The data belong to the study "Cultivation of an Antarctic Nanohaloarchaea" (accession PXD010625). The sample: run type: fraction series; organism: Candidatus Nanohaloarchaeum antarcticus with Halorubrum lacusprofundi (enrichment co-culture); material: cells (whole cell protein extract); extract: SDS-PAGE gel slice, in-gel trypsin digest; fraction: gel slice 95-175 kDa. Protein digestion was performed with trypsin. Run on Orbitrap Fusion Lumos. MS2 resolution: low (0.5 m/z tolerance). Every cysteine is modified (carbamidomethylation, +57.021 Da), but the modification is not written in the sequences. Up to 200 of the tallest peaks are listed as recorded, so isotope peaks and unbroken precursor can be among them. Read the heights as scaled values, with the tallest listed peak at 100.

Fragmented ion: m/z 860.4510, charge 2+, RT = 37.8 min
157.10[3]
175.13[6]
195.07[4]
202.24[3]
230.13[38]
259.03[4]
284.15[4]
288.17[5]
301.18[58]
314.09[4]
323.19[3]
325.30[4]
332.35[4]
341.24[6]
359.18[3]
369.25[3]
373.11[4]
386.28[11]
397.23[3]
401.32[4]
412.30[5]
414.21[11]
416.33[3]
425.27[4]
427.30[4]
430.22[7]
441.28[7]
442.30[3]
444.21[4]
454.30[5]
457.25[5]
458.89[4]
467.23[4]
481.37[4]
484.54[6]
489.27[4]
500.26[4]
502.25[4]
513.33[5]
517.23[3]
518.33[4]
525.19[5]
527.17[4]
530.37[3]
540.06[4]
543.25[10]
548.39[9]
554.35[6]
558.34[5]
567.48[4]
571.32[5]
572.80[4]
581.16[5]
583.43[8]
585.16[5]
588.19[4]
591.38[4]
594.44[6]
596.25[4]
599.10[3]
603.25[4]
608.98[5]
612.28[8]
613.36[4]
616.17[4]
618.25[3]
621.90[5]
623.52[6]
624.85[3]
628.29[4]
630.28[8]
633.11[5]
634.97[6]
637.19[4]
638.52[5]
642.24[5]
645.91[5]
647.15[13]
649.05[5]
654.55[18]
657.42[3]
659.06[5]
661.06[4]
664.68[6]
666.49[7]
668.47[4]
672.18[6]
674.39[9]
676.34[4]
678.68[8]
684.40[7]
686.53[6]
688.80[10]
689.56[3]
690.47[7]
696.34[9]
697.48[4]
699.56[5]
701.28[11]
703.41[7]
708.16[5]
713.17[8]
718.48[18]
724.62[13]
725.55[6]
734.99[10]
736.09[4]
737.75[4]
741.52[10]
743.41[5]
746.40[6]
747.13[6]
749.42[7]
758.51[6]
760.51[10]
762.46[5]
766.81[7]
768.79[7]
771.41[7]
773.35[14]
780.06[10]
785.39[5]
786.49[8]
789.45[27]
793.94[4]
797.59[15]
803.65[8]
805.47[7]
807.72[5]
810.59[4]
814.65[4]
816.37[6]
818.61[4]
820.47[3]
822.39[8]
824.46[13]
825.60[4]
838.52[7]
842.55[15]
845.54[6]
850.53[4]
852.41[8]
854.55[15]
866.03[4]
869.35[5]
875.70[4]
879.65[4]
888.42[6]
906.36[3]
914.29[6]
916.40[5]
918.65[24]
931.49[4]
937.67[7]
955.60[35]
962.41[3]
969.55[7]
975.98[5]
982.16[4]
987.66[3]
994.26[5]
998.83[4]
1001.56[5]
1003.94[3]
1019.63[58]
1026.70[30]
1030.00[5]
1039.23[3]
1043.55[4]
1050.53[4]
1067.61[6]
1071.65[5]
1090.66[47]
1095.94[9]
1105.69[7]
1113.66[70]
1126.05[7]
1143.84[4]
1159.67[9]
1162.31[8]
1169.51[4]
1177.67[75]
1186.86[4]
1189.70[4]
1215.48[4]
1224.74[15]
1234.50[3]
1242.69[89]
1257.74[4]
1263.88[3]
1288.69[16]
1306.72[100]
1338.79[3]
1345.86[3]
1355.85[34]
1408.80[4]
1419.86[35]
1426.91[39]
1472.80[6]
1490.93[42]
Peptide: TQAIESATEAAVM(ox)ILR
Probability: 0.50
Lower-ranked matches: TQAIESATEAAVM(ox)LLR 0.50
Precursor neutral mass: 1718.887 Da
Annotated peaks (best match): 1306.72 = y12 | 1177.67 = y11 | 1019.63 = y9 | 301.18 = b3 | 1090.66 = y10 | 1490.93 = y14 | 230.13 = b2 | 1419.86 = y13 | 789.45 = y7 | 918.65 = y8 | 718.48 = y6 | 1288.69 = y12-H2O | 414.21 = b4 | 386.28 = a4 | 701.28 = b7 | 543.25 = b5 | 548.39 = y4 | 1159.67 = y11-H2O | 630.28 = b6 | 684.40 = b7-NH3 | 1472.80 = y14-H2O | 175.13 = y1 | 785.39 = b8-NH3 | 1001.56 = y9-H2O | 288.17 = y2 | 401.32 = y3 | 931.49 = b9 | 284.15 = b3-NH3 | 397.23 = b4-NH3 | 202.24 = a2 | 530.37 = y4-H2O